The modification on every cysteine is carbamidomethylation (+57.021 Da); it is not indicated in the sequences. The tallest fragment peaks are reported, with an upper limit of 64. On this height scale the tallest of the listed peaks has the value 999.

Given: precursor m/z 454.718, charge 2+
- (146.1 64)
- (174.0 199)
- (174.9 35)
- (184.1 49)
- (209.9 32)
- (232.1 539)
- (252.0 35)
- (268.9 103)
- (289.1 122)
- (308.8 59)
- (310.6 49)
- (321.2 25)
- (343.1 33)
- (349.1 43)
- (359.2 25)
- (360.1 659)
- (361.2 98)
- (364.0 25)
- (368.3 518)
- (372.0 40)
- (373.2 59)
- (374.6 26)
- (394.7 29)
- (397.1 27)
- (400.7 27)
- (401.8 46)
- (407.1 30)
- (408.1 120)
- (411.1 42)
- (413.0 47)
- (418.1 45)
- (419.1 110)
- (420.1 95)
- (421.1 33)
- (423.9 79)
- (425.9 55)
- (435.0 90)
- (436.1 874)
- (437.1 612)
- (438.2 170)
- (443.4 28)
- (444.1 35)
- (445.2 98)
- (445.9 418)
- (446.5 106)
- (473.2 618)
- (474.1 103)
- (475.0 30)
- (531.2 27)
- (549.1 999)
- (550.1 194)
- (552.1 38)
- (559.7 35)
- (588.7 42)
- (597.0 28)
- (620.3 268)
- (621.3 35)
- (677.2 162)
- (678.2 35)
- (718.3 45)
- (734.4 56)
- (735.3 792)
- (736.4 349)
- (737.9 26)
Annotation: 232.1 = y2 +GR, 360.1 = y3 +Q, 473.2 = y4 +L, 620.3 = y5 +F, 735.3 = y6 +D, 368.3 = y6++, 174.0 = b1 +(+42.01)-M, 289.1 = b2 +D, 436.1 = b3 +F, 549.1 = b4 +L, 677.2 = b5 +Q, 343.1 = y3-NH3, 718.3 = y6-NH3, 418.1 = b3-H2O, 419.1 = b3-NH3, 531.2 = b4-H2O, 146.1 = a1, 408.1 = a3, 445.9 = precursor-H2O++, 361.2 = y3 isotope, 474.1 = y4 isotope, 550.1 = b4 isotope, 621.3 = y5 isotope, 678.2 = b5 isotope, 736.4 = y6 isotope
Peptide: (+42.01)-MDFLQGR
Probability: 99%
Modified residues: acetylation on the N-terminus
Formula: C39H61N11O12S
Matched intensity: 75%
Cleavages seen: 5 of 6
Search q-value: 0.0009
Measured neutral mass: 907.421 Da
Order not fixed by the main ion series: G6-R7

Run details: The protease here was trypsin. Fragmentation used: CID. Fragment m/z values are accurate only to about 0.5.